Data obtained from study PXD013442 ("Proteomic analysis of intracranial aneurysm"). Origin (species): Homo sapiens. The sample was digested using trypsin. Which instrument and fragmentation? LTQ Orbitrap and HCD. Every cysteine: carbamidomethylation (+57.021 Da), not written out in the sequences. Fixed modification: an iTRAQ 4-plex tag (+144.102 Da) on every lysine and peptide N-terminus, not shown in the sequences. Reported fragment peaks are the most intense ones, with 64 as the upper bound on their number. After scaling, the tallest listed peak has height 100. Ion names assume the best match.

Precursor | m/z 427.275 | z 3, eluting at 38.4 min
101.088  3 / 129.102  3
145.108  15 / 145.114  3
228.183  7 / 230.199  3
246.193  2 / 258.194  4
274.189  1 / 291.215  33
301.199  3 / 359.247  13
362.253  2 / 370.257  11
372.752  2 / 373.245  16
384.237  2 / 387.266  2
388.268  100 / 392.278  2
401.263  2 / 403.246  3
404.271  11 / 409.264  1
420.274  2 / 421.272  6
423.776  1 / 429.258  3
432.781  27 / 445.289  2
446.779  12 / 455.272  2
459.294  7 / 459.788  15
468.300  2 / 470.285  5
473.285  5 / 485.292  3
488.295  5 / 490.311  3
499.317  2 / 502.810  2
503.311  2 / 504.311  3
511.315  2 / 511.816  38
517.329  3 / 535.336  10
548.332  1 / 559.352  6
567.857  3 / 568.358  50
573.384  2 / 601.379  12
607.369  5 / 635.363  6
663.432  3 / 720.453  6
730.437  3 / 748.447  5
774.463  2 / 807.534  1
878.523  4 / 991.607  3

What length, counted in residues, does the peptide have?
Residues: 7.

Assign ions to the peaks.
291.215 = y1 +K; 388.268 = y2 +P; 535.336 = y3 +F; 807.534 = y4 +K; 404.271 = y4(2+); 468.300 = y5(2+) +Q; 511.816 = y6(2+) +S; 258.194 = b1 +L; 473.285 = b3 +SQ; 373.245 = b4(2+) +K; 446.779 = b5(2+) +F; 274.189 = y1-NH3; 370.257 = y2-H2O; 517.329 = y3-H2O; 459.788 = y5-NH3(2+); 502.810 = y6-H2O(2+); 455.272 = b3-H2O; 230.199 = a1; 445.289 = a3; 421.272 = parent-H2O(3+); 392.278 = int. KF-CO; 401.263 = int. QK; 420.274 = int. KF; 470.285 = int. SQK-H2O; 488.295 = int. SQK; 548.332 = int. QKF; 635.363 = int. SQKF; 145.108 = cleaved tag; 503.311 = y6-H2O(2+)+i

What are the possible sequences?
LSQKFPK, probability 99%